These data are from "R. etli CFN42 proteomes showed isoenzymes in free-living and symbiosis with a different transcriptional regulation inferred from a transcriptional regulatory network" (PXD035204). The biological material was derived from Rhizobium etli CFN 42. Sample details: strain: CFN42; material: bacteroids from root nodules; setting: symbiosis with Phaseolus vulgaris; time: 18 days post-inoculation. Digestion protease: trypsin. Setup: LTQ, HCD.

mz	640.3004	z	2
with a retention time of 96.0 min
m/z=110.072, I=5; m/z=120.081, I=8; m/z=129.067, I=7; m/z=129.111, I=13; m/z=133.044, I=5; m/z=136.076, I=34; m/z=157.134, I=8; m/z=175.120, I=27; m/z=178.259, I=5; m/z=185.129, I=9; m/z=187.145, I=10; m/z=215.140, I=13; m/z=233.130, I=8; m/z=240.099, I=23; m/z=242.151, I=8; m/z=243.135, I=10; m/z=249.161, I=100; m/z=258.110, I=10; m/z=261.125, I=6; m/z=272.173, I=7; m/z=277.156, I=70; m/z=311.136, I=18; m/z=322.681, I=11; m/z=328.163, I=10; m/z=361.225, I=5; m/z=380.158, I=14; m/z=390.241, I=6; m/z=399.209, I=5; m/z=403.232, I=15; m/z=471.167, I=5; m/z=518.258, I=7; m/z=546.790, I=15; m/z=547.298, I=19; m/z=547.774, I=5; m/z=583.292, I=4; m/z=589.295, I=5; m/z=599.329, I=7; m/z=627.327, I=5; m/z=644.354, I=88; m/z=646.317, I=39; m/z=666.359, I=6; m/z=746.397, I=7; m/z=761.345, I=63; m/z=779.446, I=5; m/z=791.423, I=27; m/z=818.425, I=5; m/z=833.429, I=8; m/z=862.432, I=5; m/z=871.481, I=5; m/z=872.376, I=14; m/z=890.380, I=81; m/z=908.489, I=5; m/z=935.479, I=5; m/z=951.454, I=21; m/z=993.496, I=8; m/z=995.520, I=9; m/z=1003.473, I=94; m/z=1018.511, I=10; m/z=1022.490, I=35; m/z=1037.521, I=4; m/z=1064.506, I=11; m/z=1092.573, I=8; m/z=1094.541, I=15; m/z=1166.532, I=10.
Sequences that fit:
#1 EQAC(+57.02)FPPGAFR [0.99]
Mods: carbamidomethylation on C4
Chemical formula: C57H82N16O16S
Calculated monoisotopic mass: 1278.5815 Da
Explained intensity: 27%
Protein match: Glycine dehydrogenase (decarboxylating) (gcvP, Q2K813)
Residues: 909-919
Precursor neutral mass: 1278.586 Da
Order taken from the database: E1-Q2, P7-F10
Interpreted peaks:
| m/z | ion |
|---|---|
| 644.35 | y(6) |
| 1022.49 | y(9) |
| 791.42 | y(7) |
| 175.12 | y(1) |
| 240.10 | b(2)-18 |
| 951.45 | y(8) |
| 547.30 | y(5) |
| 311.14 | b(3)-18 |
| 322.68 | y(6)^2 |
| 258.11 | b(2) |
| 120.08 | imm F |
| 133.04 | imm C(cam) |
| 627.33 | y(6)-17 |
| 471.17 | b(4)-18 |
Another precursor seems to contribute: LYIEDGADIDR, charge 2, m/z 640.31; its peaks: b(2) 277.16, b(3) 390.24, y(3) 403.23, y(4) 518.26, y(5) 589.30, y(6) 646.32, y(7) 761.35, y(9) 1003.47, y(10) 1166.53